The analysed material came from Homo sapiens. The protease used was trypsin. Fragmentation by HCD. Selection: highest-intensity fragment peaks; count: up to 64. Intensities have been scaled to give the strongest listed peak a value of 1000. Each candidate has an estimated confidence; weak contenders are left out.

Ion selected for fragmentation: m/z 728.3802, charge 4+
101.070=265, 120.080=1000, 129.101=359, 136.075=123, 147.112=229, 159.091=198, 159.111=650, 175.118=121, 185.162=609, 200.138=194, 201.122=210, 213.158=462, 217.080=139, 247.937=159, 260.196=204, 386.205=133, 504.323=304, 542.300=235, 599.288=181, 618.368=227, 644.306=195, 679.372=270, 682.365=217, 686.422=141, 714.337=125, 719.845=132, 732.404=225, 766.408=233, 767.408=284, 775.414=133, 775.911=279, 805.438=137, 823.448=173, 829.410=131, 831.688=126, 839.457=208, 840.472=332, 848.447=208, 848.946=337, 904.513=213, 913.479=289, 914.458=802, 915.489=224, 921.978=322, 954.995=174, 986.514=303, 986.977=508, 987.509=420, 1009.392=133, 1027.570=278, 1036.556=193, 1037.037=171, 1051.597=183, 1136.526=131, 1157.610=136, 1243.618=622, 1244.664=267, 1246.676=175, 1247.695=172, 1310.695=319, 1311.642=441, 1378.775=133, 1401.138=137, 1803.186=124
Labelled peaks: 147.112 y1 +K, 260.196 y2 +I, 504.323 y4 +PF, 618.368 y5 +N, 848.447 y15++, 542.300 b5, 840.472 b8 +ANL, 775.414 y13-H2O++, 823.448 b8-NH3, 921.978 b17-H2O++, 1243.618 b23-H2O++, 159.111 a2, 386.205 int GAKE, 120.080 imm. F, 136.075 imm. Y, 848.946 y15++ M+1
Sequence: SVQNLANLVEFGAKEPYM(ox)EGVNPFIK - 0.60 or none of these - 0.40